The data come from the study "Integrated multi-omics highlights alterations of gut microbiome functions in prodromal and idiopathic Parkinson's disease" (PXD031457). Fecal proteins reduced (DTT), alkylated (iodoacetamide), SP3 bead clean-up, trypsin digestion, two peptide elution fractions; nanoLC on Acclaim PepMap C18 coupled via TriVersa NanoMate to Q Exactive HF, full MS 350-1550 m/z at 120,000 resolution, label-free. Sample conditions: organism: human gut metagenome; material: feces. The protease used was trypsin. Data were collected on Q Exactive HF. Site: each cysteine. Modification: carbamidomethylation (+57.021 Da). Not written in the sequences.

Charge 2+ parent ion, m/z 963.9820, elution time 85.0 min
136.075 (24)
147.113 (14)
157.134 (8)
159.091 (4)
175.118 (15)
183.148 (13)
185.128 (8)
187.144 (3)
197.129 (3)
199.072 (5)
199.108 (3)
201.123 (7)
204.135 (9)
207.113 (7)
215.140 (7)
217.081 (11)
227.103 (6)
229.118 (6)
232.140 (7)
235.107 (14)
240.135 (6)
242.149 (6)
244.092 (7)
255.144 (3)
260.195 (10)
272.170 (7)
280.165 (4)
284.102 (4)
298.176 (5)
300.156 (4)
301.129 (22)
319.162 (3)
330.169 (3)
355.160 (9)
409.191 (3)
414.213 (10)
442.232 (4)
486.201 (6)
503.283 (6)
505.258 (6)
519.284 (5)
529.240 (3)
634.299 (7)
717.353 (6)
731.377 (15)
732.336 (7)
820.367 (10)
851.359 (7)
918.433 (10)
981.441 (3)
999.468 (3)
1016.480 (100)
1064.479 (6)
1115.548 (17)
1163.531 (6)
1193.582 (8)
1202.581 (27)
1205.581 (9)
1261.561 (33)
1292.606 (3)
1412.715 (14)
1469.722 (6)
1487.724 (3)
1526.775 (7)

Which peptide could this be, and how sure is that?
ALDTGGPISVPVGEECLGR (prob. 99%)

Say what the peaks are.
157.134 [a2] | 175.118 [y1] | 185.128 [b2] | 232.140 [y2] | 280.165 [internal PIS-H2O] | 298.176 [internal PIS] | 300.156 [b3] | 505.258 [y4] | 634.299 [y5] | 820.367 [y7] | 999.468 [y9-NH3] | 1016.480 [y9] | 1115.548 [y10] | 1202.581 [y11] | 1412.715 [y13] | 1469.722 [y14] | 1526.775 [y15]

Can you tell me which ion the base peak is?
You are looking at y9 at m/z 1016.480, which corresponds to the last 9 residues (PVGEECLGR), charge 1+.